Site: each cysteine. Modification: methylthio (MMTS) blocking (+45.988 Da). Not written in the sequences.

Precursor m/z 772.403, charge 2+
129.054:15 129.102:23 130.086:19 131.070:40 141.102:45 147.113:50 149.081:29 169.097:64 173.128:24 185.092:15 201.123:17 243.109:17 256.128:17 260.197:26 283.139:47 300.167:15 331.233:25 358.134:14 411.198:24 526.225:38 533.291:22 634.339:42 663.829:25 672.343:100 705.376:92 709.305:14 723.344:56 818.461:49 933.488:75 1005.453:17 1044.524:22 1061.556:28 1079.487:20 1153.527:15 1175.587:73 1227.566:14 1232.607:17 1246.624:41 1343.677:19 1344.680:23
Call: ISPANQDIATSDAIK
Probability: 99%
Not ruled out: nothing close
Modified residues: none
Theoretical neutral mass: 1542.7890 Da
Share of listed intensity explained: 79%
Cleavages seen: 11 of 14
Measured neutral mass: 1542.791 Da
Order not fixed by the main ion series: I1-S2, N5-Q6, S11-D12
Explained peaks: y(1) 147.113 | y(2) 260.197 | y(3) 331.233 | y(5) 533.291 | y(6) 634.339 | y(7) 705.376 | y(8) 818.461 | y(9) 933.488 | y(11) 1175.587 | y(12) 1246.624 | y(13) 1343.677 | y(13)(2+) 672.343 | b(2) 201.123 | y(1)-18 129.102 | y(1)-17 130.086 | y(10)-17 1044.524 | y(13)-17(2+) 663.829 | a(2) 173.128 | internal-PA-28 141.102 | internal-PA 169.097 | internal-SP 185.092 | internal-NQ 243.109 | internal-SPA 256.128 | internal-PAN 283.139 | internal-NQD 358.134 | internal-PANQ 411.198 | internal-PANQD 526.225 | y(13) isotope 1344.680

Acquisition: Sample species: Marchantia polymorpha. Enzymatic digestion was performed using trypsin. Fragmentation was carried out by HCD, with Orbitrap Exploris 480 as the instrument.